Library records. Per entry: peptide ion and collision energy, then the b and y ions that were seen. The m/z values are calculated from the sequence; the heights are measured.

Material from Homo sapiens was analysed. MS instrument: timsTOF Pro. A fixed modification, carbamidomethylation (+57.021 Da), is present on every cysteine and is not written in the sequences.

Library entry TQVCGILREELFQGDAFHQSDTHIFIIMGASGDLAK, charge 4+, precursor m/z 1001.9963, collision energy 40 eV
331.179 31 y7(2+)
529.277 64 b9(2+)
611.829 67 y12(2+)
661.352 60 y7
718.373 100 y8
849.413 64 y9
962.498 42 y10
1075.582 55 y11
1094.546 57 y20(2+)
1216.089 67 y23(2+)
1216.569 45 b21(2+)
1335.622 34 b23(2+)

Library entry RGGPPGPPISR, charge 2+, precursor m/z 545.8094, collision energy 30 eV
262.151 19 y2
465.257 26 b5
522.278 100 b6
569.341 57 y5
626.362 24 y6
716.384 39 b8
723.415 7 y7
820.468 56 y8
829.468 20 b9
877.489 27 y9
916.500 22 b10
934.510 51 y10

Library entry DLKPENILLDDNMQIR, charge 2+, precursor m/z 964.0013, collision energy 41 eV
547.302 100 y4
661.345 74 y5
776.372 75 y6
810.436 39 b7
891.399 51 y7
1036.604 49 b9
1117.567 23 y9
1151.631 47 b10
1230.651 51 y10

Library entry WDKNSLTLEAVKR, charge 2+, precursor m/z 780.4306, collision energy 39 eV
303.214 100 y2
402.282 32 y3
430.208 55 b3
473.319 62 y4
544.251 59 b4
602.362 32 y5
631.283 35 b5
715.446 31 y6
744.367 17 b6
816.494 37 y7
929.578 30 y8
1016.610 70 y9
1130.653 80 y10
1257.647 52 b11

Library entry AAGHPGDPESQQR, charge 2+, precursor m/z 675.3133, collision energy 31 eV
337.162 58 b4
434.215 38 b5
518.268 100 y4
606.263 66 b7
744.363 100 y6
832.358 11 b9
859.390 31 y7
916.412 43 y8
1013.465 11 y9
1047.449 45 b11

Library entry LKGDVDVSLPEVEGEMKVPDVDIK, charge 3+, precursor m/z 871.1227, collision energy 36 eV
242.186 100 b2
260.197 41 y2
375.224 59 y3
686.372 34 y6
727.398 38 b7
784.396 56 b15(2+)
842.927 56 y15(2+)
913.535 13 y8
927.515 15 b9
942.985 97 y17(2+)
963.498 53 b18(2+)
992.519 47 y18(2+)
1050.032 25 y19(2+)
1069.538 61 b20(2+)
1176.586 67 b22(2+)
1185.591 29 y22(2+)

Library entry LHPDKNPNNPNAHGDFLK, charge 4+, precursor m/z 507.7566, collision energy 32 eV
251.150 83 b2
260.197 90 y2
348.203 31 b3
358.690 49 y6(2+)
394.208 57 y7(2+)
407.265 82 y3
463.230 39 b4
499.756 63 y9(2+)
522.292 100 y4
556.778 67 y10(2+)
564.283 40 b10(2+)
579.314 56 y5
591.325 30 b5
613.799 30 y11(2+)
662.326 34 y12(2+)
705.368 18 b6
716.373 41 y6
787.410 44 y7
901.453 47 y8
998.505 50 y9
1030.506 8 b9
1112.548 47 y10
1226.591 8 y11

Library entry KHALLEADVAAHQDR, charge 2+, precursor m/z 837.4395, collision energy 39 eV
450.282 98 b4
563.366 47 b5
626.300 60 y5
692.409 100 b6
878.473 26 b8
911.433 47 y8
1224.597 89 y11

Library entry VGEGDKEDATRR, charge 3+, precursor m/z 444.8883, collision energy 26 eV
252.156 18 y4(2+)
309.670 20 y5(2+)
331.220 11 y2
374.191 19 y6(2+)
438.238 34 y7(2+)
495.752 35 y8(2+)
503.305 29 y4
524.263 29 y9(2+)
579.773 13 b11(2+)
586.283 15 b6
588.784 41 y10(2+)
617.295 100 y11(2+)
618.332 3 y5
747.374 11 y6
1002.437 3 b10